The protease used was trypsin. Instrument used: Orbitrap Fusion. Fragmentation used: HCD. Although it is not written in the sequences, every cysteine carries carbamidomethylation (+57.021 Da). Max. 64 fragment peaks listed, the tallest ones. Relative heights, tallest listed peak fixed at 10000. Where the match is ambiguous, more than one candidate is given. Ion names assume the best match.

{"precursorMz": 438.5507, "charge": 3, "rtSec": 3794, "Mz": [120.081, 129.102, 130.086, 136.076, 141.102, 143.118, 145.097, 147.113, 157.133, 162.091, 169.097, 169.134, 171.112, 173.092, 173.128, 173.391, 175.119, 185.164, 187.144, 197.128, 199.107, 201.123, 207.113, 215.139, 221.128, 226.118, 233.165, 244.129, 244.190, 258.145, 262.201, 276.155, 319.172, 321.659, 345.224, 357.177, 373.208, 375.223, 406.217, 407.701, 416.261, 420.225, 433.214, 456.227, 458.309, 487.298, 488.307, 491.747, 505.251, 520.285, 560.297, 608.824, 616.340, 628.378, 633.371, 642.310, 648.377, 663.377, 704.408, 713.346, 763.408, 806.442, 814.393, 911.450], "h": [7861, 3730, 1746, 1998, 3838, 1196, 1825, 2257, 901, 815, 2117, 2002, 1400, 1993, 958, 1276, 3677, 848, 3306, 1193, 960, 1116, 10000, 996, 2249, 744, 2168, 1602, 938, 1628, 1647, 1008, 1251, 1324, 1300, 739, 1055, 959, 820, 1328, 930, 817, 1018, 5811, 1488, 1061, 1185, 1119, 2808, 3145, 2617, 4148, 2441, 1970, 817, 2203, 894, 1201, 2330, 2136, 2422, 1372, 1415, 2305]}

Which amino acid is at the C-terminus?
It is arginine (R).

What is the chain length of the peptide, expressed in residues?
Number of residues: 12.

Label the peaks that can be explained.
| m/z | ion |
|---|---|
| 175.119 | y1 |
| 319.172 | y3 |
| 505.251 | y4 |
| 642.310 | y5 |
| 321.659 | y5²⁺ |
| 713.346 | y6 |
| 357.177 | y6²⁺ |
| 814.393 | y7 |
| 407.701 | y7²⁺ |
| 911.450 | y8 |
| 456.227 | y8²⁺ |
| 491.747 | y9²⁺ |
| 207.113 | a2 |
| 120.081 | immonium F |

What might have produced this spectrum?
SFPAPTAHWSGR
Chance of being right: 0.99
Other possibilities: none

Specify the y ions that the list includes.
y1, y3, y4, y5, y6, y7, y8 and y9.

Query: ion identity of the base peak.
The signal at m/z 207.113 corresponds to a2, namely the first 2 residues (SF), charge 1+, minus CO.